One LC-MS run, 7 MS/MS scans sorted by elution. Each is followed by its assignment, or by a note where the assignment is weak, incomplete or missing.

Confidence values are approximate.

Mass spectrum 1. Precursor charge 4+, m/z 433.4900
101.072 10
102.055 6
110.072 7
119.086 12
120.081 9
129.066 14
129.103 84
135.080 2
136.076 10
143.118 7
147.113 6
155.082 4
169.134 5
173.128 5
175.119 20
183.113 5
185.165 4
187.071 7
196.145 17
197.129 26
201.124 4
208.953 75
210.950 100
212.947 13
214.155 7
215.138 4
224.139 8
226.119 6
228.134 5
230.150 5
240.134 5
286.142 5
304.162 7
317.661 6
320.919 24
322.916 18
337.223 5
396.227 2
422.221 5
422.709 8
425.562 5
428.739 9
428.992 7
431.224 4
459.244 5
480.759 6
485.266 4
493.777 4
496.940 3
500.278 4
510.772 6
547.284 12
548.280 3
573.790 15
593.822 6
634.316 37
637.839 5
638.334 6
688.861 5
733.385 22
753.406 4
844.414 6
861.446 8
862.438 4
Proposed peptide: QILTKGEVQVSDKER as its M+1 isotope (confidence 90%)
Modified residues: none
Protein: Ribosome maturation protein SBDS (SBDS, Q9Y3A5)
Order taken from the database: Q1-I2, G6-E7, D12-K13
Annotated peaks:
101.072 10 a1
102.055 6 imm(E)
110.072 7 unknown
119.086 12 unknown
120.081 9 unknown
129.066 14 unknown
129.103 84 unknown
135.080 2 unknown
136.076 10 unknown
143.118 7 unknown
147.113 6 unknown
155.082 4 unknown
169.134 5 unknown
173.128 5 unknown
175.119 20 y1
183.113 5 unknown
185.165 4 unknown
187.071 7 unknown
196.145 17 unknown
197.129 26 unknown
201.124 4 unknown
208.953 75 unknown
210.950 100 unknown
212.947 13 unknown
214.155 7 a2
215.138 4 unknown
224.139 8 b2-18
226.119 6 unknown
228.134 5 unknown
230.150 5 unknown
240.134 5 unknown
286.142 5 internal GEV
304.162 7 y2
317.661 6 y5^2+
320.919 24 unknown
322.916 18 unknown
337.223 5 b3-18
396.227 2 unknown
422.221 5 y7-18^2+
422.709 8 y7-17^2+
425.562 5 y11^3+
428.739 9 precursor-18^4+
428.992 7 precursor-18^4+ 13C
431.224 4 y7^2+
459.244 5 y12^3+
480.759 6 y8^2+
485.266 4 unknown
493.777 4 unknown
496.940 3 y13^3+
500.278 4 unknown
510.772 6 unknown
547.284 12 y4
548.280 3 unknown
573.790 15 y10^2+
593.822 6 unknown
634.316 37 y5
637.839 5 y11^2+
638.334 6 unknown
688.861 5 unknown
733.385 22 y6
753.406 4 unknown
844.414 6 y7-17
861.446 8 y7
862.438 4 unknown

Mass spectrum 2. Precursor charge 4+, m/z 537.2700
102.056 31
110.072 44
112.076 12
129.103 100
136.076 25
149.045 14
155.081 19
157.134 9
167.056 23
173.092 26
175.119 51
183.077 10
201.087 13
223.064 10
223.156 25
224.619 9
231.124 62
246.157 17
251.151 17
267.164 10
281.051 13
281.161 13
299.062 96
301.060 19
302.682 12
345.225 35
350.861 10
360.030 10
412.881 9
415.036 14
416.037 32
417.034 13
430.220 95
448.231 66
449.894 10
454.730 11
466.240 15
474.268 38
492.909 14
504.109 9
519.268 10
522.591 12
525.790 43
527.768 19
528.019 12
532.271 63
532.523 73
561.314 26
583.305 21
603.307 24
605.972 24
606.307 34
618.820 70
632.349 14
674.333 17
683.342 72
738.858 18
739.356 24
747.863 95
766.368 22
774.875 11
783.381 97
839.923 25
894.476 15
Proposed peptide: EAKHIAEDSDRKYEEVAR (confidence 99%)
Modified residues: none
Protein: Tropomyosin beta chain (TPM2, P07951)
Order taken from the database: E1-A2, K3-H4, I5-S9
Annotated peaks:
102.056 31 a1
110.072 44 imm(H)
112.076 12 unknown
129.103 100 unknown
136.076 25 imm(Y)
149.045 14 unknown
155.081 19 unknown
157.134 9 unknown
167.056 23 unknown
173.092 26 a2
175.119 51 y1
183.077 10 b2-18
201.087 13 b2
223.064 10 unknown
223.156 25 unknown
224.619 9 b4-18^2+
231.124 62 unknown
246.157 17 y2
251.151 17 unknown
267.164 10 unknown
281.051 13 unknown
281.161 13 b5-18^2+
299.062 96 unknown
301.060 19 unknown
302.682 12 unknown
345.225 35 y3
350.861 10 y8^3+
360.030 10 unknown
412.881 9 unknown
415.036 14 unknown
416.037 32 unknown
417.034 13 unknown
430.220 95 unknown
448.231 66 b4-18
449.894 10 unknown
454.730 11 unknown
466.240 15 b4
474.268 38 y4
492.909 14 unknown
504.109 9 unknown
519.268 10 unknown
522.591 12 unknown
525.790 43 y8^2+
527.768 19 unknown
528.019 12 unknown
532.271 63 unknown
532.523 73 unknown
561.314 26 b5-18
583.305 21 y9^2+
603.307 24 y5
605.972 24 unknown
606.307 34 unknown
618.820 70 unknown
632.349 14 b6-18
674.333 17 unknown
683.342 72 unknown
738.858 18 unknown
739.356 24 unknown
747.863 95 unknown
766.368 22 y6
774.875 11 unknown
783.381 97 unknown
839.923 25 unknown
894.476 15 y7

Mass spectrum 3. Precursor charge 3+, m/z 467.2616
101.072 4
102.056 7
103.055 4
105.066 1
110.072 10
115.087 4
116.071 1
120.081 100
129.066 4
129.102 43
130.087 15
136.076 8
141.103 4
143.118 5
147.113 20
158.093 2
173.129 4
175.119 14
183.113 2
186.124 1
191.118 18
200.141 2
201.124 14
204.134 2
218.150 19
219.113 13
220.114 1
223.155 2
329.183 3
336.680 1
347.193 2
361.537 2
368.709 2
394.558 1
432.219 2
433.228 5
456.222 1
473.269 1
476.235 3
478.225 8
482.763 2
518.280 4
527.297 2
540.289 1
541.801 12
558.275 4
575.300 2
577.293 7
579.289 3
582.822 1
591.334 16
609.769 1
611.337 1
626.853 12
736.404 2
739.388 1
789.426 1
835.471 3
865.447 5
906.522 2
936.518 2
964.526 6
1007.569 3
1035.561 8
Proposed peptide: FAVHRITVEEAK (confidence 99%)
Modified residues: none
Order taken from the database: I6-T7
Annotated peaks:
101.072 4 unknown
102.056 7 imm(E)
103.055 4 unknown
105.066 1 unknown
110.072 10 imm(H)
115.087 4 unknown
116.071 1 unknown
120.081 100 imm(F)
129.066 4 unknown
129.102 43 y1-18
130.087 15 y1-17
136.076 8 unknown
141.103 4 unknown
143.118 5 unknown
147.113 20 y1
158.093 2 unknown
173.129 4 unknown
175.119 14 unknown
183.113 2 unknown
186.124 1 unknown
191.118 18 a2
200.141 2 y2-18
201.124 14 y2-17
204.134 2 unknown
218.150 19 y2
219.113 13 b2
220.114 1 unknown
223.155 2 unknown
329.183 3 y3-18
336.680 1 unknown
347.193 2 y3
361.537 2 y9^3+
368.709 2 unknown
394.558 1 y10^3+
432.219 2 unknown
433.228 5 unknown
456.222 1 unknown
473.269 1 y8^2+
476.235 3 y4
478.225 8 unknown
482.763 2 unknown
518.280 4 unknown
527.297 2 b9^2+
540.289 1 unknown
541.801 12 y9^2+
558.275 4 y5-17
575.300 2 y5
577.293 7 unknown
579.289 3 unknown
582.822 1 unknown
591.334 16 y10^2+
609.769 1 unknown
611.337 1 b5
626.853 12 y11^2+
736.404 2 unknown
739.388 1 unknown
789.426 1 y7
835.471 3 unknown
865.447 5 unknown
906.522 2 b8-18
936.518 2 unknown
964.526 6 unknown
1007.569 3 unknown
1035.561 8 b9-18

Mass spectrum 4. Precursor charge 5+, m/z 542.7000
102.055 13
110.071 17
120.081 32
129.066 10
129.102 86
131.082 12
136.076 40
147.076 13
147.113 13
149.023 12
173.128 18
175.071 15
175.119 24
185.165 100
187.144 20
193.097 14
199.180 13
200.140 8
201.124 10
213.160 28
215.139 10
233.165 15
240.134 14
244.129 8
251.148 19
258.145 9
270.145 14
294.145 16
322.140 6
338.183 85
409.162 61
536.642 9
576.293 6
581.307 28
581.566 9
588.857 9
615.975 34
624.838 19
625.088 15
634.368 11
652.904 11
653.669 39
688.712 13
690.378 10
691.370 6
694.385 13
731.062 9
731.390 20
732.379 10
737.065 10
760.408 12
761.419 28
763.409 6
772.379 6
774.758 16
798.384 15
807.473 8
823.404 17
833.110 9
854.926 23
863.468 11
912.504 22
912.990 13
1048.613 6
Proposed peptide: VISSIEQ[+0.9840]KTDTSDKKLQLIKDYR (confidence 65%) / VISSIEQKTDTSDKKLQLIKDYR as its M+1 isotope (confidence 30%)
A deamidated peptide is hard to tell from a heavier isotope of the unmodified one.
Protein: 14-3-3 protein theta (YWHAQ, P27348)
Annotated peaks for the first candidate:
102.055 13 imm(E)
110.071 17 unknown
120.081 32 unknown
129.066 10 unknown
129.102 86 unknown
131.082 12 unknown
136.076 40 imm(Y)
147.076 13 unknown
147.113 13 unknown
149.023 12 unknown
173.128 18 unknown
175.071 15 unknown
175.119 24 y1
185.165 100 a2
187.144 20 unknown
193.097 14 unknown
199.180 13 unknown
200.140 8 unknown
201.124 10 unknown
213.160 28 b2
215.139 10 unknown
233.165 15 unknown
240.134 14 unknown
244.129 8 unknown
251.148 19 unknown
258.145 9 unknown
270.145 14 unknown
294.145 16 unknown
322.140 6 unknown
338.183 85 y2
409.162 61 unknown
536.642 9 y13^3+
576.293 6 unknown
581.307 28 y4
581.566 9 unknown
588.857 9 y9^2+
615.975 34 unknown
624.838 19 unknown
625.088 15 unknown
634.368 11 unknown
652.904 11 y10^2+
653.669 39 unknown
688.712 13 unknown
690.378 10 unknown
691.370 6 unknown
694.385 13 y5
731.062 9 unknown
731.390 20 unknown
732.379 10 unknown
737.065 10 unknown
760.408 12 unknown
761.419 28 unknown
763.409 6 unknown
772.379 6 unknown
774.758 16 unknown
798.384 15 unknown
807.473 8 y6
823.404 17 unknown
833.110 9 y21^3+
854.926 23 unknown
863.468 11 unknown
912.504 22 y15^2+
912.990 13 unknown
1048.613 6 y8

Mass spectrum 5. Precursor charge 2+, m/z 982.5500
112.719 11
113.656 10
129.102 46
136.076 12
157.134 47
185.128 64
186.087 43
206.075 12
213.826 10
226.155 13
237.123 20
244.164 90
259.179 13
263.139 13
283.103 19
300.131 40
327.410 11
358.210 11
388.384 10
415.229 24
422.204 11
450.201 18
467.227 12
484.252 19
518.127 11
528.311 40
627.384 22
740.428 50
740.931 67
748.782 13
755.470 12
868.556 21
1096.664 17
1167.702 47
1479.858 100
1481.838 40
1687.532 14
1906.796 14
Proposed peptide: ALGQNPTNAEVLKVLGNPK as its M+1 isotope (confidence 90%)
Modified residues: none
Order taken from the database: A1-L2, G3-N5, P6-N8, E10-V11, P18-K19
Annotated peaks:
112.719 11 unknown
113.656 10 unknown
129.102 46 y1-18
136.076 12 unknown
157.134 47 a2
185.128 64 b2
186.087 43 internal GQ
206.075 12 unknown
213.826 10 unknown
226.155 13 y2-18
237.123 20 unknown
244.164 90 y2
259.179 13 unknown
263.139 13 unknown
283.103 19 unknown
300.131 40 internal GQN
327.410 11 unknown
358.210 11 y3
388.384 10 unknown
415.229 24 y4
422.204 11 unknown
450.201 18 unknown
467.227 12 b5-17
484.252 19 b5
518.127 11 unknown
528.311 40 y5
627.384 22 y6
740.428 50 y14^2+
740.931 67 y14^2+ 13C
748.782 13 unknown
755.470 12 y7
868.556 21 y8
1096.664 17 y10
1167.702 47 y11
1479.858 100 y14
1481.838 40 unknown
1687.532 14 unknown
1906.796 14 unknown

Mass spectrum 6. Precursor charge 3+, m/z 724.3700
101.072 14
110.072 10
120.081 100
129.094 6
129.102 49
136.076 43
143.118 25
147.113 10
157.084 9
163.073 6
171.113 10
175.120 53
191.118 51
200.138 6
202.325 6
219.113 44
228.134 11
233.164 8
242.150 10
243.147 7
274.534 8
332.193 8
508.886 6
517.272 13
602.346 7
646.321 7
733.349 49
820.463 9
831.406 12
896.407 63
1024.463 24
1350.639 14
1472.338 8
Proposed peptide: AFLFNKVVN[+0.9840]LQYSEVQDR (confidence 70%) / AFLFN[+0.9840]KVVNLQYSEVQDR (confidence 10%) / AFLFNKVVNLQYSEVQDR as its M+1 isotope (confidence 10%)
Protein: Protein yippee-like 5 (YPEL5, P62699)
Annotated peaks for the first candidate:
101.072 14 imm(Q)
110.072 10 unknown
120.081 100 imm(F)
129.094 6 unknown
129.102 49 unknown
136.076 43 imm(Y)
143.118 25 unknown
147.113 10 unknown
157.084 9 unknown
163.073 6 unknown
171.113 10 unknown
175.120 53 y1
191.118 51 a2
200.138 6 internal VQ-28
202.325 6 unknown
219.113 44 b2
228.134 11 internal VQ
233.164 8 unknown
242.150 10 internal LQ
243.147 7 internal NK
274.534 8 unknown
332.193 8 b3
508.886 6 unknown
517.272 13 y4
602.346 7 unknown
646.321 7 y5
733.349 49 y6
820.463 9 b7
831.406 12 unknown
896.407 63 y7
1024.463 24 y8
1350.639 14 unknown
1472.338 8 unknown

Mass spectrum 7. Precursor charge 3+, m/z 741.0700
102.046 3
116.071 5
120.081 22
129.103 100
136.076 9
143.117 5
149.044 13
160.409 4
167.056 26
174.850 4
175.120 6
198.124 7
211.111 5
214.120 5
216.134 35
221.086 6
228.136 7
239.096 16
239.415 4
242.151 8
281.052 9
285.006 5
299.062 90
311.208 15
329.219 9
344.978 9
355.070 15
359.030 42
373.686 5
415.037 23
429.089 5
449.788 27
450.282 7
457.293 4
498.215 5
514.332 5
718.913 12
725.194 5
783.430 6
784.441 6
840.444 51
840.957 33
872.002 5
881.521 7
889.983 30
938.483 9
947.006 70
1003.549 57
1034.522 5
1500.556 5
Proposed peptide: SKINVNEIFYDLVRQINR (confidence 90%)
Modified residues: none
Order taken from the database: S1-K2, I8-D11, L12-N17
Annotated peaks:
102.046 3 unknown
116.071 5 unknown
120.081 22 imm(F)
129.103 100 unknown
136.076 9 imm(Y)
143.117 5 unknown
149.044 13 unknown
160.409 4 unknown
167.056 26 unknown
174.850 4 unknown
175.120 6 y1
198.124 7 b2-18
211.111 5 unknown
214.120 5 internal NV
216.134 35 b2
221.086 6 unknown
228.136 7 internal IN
239.096 16 unknown
239.415 4 unknown
242.151 8 internal QI
281.052 9 unknown
285.006 5 unknown
299.062 90 unknown
311.208 15 b3-18
329.219 9 b3
344.978 9 unknown
355.070 15 unknown
359.030 42 unknown
373.686 5 unknown
415.037 23 unknown
429.089 5 unknown
449.788 27 y7^2+
450.282 7 unknown
457.293 4 unknown
498.215 5 unknown
514.332 5 unknown
718.913 12 y11^2+
725.194 5 unknown
783.430 6 y12^2+
784.441 6 unknown
840.444 51 y13^2+
840.957 33 unknown
872.002 5 unknown
881.521 7 y7-17
889.983 30 y14^2+
938.483 9 y15-17^2+
947.006 70 y15^2+
1003.549 57 y16^2+
1034.522 5 unknown
1500.556 5 unknown

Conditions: Organism: Homo sapiens. The study maps proteome changes in primary human peripheral blood mononuclear cells after inflammatory stimulation and after additional treatment with the anti-inflammatory drug dexamethasone. This dataset holds only the cytoplasmic protein fractions of stimulated, dexamethasone-treated cells from three donors, each measured in several runs. Cytoplasmic protein fraction of PBMCs, tryptic digest, shotgun LC-MS/MS on a Q Exactive. The sample: material: peripheral blood mononuclear cells; treatment: inflammatory stimulation plus dexamethasone; extract: cytoplasmic proteins. Proteolysis: trypsin. Fragmented using HCD.